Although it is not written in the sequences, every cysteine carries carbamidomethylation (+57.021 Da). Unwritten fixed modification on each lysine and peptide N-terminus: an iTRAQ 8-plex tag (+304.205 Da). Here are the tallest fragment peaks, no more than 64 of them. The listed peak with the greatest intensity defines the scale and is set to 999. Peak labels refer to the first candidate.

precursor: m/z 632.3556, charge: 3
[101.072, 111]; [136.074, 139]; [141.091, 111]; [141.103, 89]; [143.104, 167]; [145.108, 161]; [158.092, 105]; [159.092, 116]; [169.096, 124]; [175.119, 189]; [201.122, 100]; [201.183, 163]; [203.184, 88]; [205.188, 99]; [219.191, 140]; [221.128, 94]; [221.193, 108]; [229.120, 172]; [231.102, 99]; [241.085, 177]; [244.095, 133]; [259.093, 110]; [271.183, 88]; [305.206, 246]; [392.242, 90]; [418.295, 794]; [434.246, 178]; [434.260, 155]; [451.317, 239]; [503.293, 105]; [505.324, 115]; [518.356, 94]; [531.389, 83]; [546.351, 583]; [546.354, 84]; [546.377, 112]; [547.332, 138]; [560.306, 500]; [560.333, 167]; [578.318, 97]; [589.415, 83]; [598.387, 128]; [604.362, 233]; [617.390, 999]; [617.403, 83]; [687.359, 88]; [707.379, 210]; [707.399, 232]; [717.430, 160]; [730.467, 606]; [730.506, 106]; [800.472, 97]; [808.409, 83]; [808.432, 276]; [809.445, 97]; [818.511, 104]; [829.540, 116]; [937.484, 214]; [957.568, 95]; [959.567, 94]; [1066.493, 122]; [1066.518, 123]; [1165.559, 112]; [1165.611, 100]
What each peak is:
- 175.119: y1
- 503.293: y4
- 560.306: y5
- 707.379: y6
- 808.432: y7
- 937.484: y8
- 1066.518: y9
- 418.295: b1
- 546.354: b2
- 617.390: b3
- 730.467: b4
- 829.540: b5
- 158.092: y1-NH3
- 518.356: a2
- 101.072: imm(Q)
Putative peptide: LQALVEETFGSQLR (very likely, 90%)
Mods: only the fixed ones
Share of listed intensity explained: 40%
Bonds covered: 11 of 13
From protein: Nondiscriminating glutamyl-tRNA synthetase EARS2, mitochondrial (EARS2, A0ABI7ZNQ8)
Location: 376-389
Organism: Felis catus
Order not fixed by the main ion series: S11-L13

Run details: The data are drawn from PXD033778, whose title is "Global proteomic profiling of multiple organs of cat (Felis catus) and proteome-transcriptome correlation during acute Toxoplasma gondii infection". This one is from Felis catus. The digestion used trypsin. The data come from TripleTOF 5600.